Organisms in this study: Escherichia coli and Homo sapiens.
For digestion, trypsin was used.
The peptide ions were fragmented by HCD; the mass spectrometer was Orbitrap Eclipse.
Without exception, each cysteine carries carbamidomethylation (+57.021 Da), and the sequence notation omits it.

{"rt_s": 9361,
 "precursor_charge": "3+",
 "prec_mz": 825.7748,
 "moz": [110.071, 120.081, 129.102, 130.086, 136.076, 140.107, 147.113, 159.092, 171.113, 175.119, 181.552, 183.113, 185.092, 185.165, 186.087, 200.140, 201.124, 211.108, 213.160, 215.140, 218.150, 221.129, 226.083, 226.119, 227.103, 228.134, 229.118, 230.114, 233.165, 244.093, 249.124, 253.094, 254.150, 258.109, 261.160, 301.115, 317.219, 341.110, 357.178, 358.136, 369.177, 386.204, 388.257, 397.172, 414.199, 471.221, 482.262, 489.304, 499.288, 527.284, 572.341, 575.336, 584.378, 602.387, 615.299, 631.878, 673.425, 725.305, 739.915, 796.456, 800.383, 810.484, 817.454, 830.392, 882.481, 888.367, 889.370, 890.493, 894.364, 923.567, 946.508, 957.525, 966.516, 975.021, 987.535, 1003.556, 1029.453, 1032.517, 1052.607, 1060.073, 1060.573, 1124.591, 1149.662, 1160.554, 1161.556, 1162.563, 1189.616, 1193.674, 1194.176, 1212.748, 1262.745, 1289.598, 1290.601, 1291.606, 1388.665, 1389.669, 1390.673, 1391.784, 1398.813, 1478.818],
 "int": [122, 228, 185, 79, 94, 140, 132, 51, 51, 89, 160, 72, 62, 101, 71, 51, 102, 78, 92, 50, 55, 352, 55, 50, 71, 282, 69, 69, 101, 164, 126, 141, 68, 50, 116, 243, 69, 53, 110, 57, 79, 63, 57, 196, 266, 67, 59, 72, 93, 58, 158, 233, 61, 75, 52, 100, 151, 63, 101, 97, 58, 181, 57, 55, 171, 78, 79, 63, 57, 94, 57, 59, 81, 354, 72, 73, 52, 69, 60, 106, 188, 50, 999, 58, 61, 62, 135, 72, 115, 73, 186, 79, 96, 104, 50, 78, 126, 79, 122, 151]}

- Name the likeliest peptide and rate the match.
  INEGIGQGDLSELPELHALTAGLK
Confidence in the match: 0.99
Other contenders: n/a

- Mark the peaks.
  110.071 = imm(H); 129.102 = y1-H2O; 130.086 = y1-NH3; 147.113 = y1; 171.113 = GI internal; 183.113 = LS-H2O internal; 186.087 = GQ internal; 200.140 = a2; 201.124 = LS internal; 211.108 = b2-NH3; 215.140 = LT internal; 226.083 = NE-H2O internal; 227.103 = PE internal; 228.134 = b2; 229.118 = DL internal; 230.114 = TAG internal; 244.093 = NE internal; 301.115 = NEG internal; 317.219 = y3; 357.178 = b3; 358.136 = GQGD internal; 386.204 = a4; 388.257 = y4; 397.172 = b4-NH3; 414.199 = b4; 489.304 = y5; 499.288 = a5; 527.284 = b5; 575.336 = y11²⁺; 584.378 = y6-H2O; 602.387 = y6; 631.878 = y12²⁺; 673.425 = y7; 739.915 = y14²⁺; 796.456 = y15²⁺; 810.484 = y8; 882.481 = y17²⁺; 923.567 = y9; 946.508 = y18²⁺; 966.516 = y19-NH3²⁺; 975.021 = y19²⁺; 1052.607 = y10; 1060.073 = y21²⁺; 1060.573 = y21²⁺ 13C; 1124.591 = y22²⁺; 1149.662 = y11; 1262.745 = y12; 1391.784 = y13; 1478.818 = y14

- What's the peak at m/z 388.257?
  You are looking at y4 at m/z 388.257, which corresponds to the last 4 residues (AGLK), charge 1+.

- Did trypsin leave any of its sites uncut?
  No.